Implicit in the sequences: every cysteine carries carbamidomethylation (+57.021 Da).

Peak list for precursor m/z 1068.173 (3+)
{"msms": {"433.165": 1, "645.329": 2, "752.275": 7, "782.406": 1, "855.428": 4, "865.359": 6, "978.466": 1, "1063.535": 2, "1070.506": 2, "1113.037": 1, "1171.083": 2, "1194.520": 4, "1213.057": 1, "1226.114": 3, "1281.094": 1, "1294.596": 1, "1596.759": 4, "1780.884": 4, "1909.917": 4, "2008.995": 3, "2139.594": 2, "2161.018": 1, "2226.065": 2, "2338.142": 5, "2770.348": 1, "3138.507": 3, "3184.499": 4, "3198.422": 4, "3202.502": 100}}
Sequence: M(ox)GIDLVHDEAEKELLAEVDTILCCQER
Match confidence: good
Runners-up: none
Modifications: oxidation on M1
Elemental formula: C133H220N36O49S3
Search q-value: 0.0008
Protein match: Tektin-3 (Tekt3, Q6X6Z7)
Residues: 206-232
Organism: Mus musculus
Precursor neutral mass: 3201.497 Da
Order not shown by the fragments: M1-D4, L5-V6, H7-L14, D19-T20, C23-R27
What each peak is: [(752.275, "y5"), (865.359, "y6"), (978.466, "y7"), (1194.520, "y9"), (2770.348, "y23"), (645.329, "b6"), (1596.759, "b14"), (855.428, "b15++"), (1780.884, "b16"), (1909.917, "b17"), (2008.995, "b18"), (1113.037, "b20++"), (2338.142, "b21"), (1226.114, "b22++"), (3202.502, "precursor")]

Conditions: The sample analysed here came from Mus musculus. Digestion: trypsin. Acquisition instrument: timsTOF Pro. Peaks come from MaxQuant's processed lists, in which most multiply charged fragments are given as 1+.